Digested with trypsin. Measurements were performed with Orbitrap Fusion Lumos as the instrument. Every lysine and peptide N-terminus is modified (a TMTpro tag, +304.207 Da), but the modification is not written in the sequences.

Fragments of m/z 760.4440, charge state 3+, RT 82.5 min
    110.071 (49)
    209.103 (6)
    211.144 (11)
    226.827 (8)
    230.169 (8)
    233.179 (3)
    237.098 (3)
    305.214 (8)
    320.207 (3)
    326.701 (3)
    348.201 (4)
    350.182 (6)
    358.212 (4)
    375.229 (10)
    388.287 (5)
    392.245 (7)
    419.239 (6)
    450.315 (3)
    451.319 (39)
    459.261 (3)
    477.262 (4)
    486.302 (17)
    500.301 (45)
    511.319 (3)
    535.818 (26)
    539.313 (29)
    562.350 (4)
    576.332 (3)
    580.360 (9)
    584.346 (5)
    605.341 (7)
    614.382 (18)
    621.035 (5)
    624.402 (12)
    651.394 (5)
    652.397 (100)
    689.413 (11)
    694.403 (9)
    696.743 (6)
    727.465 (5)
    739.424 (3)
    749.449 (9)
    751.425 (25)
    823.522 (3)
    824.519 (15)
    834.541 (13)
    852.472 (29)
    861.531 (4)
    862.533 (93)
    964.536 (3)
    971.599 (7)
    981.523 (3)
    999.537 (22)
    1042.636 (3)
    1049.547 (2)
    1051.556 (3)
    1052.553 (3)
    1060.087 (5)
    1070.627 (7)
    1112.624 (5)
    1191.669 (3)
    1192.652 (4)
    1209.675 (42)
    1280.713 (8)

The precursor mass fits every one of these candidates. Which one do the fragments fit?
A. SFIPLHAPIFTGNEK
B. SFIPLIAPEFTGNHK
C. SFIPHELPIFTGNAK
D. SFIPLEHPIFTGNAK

The answer is A.

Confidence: probable
Ion assignments: y1+ 451.319, y2+ 580.360, y3+ 694.403, y4+ 751.425, y5+ 852.472, y6+ 999.537, y7+ 1112.624, y8+ 1209.675, y8++ 605.341, y9+ 1280.713, b1+ 392.245, b2+ 539.313, b3+ 652.397, b4+ 749.449, b5+ 862.533, b6++ 500.301, b7+ 1070.627, b7++ 535.818, b8++ 584.346, y2-H2O+ 562.350, y6-H2O+ 981.523, y8-H2O+ 1191.669, y8-NH3+ 1192.652, a2+ 511.319, a3+ 624.402, a5+ 834.541, a7+ 1042.636, internal HA 209.103, internal IP 211.144, internal PLH 348.201, internal FIP 358.212, internal PLHA 419.239, internal PIFT 459.261, imm H 110.071, whole tag 305.214